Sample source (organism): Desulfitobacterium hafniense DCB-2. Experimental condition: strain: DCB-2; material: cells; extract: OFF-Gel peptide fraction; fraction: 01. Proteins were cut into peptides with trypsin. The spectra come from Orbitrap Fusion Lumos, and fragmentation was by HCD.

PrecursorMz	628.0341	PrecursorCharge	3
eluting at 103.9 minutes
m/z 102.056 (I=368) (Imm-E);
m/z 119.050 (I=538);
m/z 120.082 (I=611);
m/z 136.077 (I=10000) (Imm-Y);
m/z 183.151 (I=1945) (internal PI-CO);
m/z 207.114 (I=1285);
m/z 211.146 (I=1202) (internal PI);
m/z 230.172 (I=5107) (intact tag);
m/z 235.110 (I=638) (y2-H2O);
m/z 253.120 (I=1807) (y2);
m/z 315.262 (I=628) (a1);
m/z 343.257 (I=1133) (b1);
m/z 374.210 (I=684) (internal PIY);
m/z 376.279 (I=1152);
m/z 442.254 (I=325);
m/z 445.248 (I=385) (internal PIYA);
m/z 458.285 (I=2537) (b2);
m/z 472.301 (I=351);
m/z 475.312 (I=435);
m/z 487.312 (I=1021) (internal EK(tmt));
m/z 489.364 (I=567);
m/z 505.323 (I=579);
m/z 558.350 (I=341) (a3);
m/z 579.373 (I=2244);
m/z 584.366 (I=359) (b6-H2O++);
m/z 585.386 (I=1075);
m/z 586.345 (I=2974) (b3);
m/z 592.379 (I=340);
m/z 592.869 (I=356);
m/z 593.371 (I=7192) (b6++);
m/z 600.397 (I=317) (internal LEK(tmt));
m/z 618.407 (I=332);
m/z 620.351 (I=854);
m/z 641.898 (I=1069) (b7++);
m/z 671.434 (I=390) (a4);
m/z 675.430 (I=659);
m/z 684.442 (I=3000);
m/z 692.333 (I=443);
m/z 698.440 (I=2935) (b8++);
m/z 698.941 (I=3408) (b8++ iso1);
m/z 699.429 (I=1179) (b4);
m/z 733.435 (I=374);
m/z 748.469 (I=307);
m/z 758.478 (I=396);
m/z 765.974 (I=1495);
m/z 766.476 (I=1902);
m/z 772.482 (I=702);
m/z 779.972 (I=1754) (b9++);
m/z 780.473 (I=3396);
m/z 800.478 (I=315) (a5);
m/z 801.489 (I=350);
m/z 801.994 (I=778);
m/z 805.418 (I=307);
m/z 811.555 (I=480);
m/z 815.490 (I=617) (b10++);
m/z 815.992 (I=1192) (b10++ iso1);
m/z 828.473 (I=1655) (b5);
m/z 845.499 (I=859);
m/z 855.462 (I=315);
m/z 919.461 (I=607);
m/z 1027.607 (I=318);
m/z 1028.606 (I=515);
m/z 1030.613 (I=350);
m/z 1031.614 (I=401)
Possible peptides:
1. (tmt)-IDQLEK(tmt)PIYAYA - 99%
Modified residues: a TMT 6/10/11-plex tag on the N-terminus and a TMT 6/10/11-plex tag on K6; Molecular formula: C83[13C]8H142N16[15N]2O24; Calculated monoisotopic mass: 1881.0653 Da; Error: +8.0 ppm; Intensity explained: 65%; Bond coverage: 10 of 11; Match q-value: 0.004; From protein: Putative cell wall binding repeat 2-containing protein (Dhaf_4483, B8FWI6); Residues: 889-900; Termini: one end was not made by the enzyme; Order not shown by the fragments: Y11-A12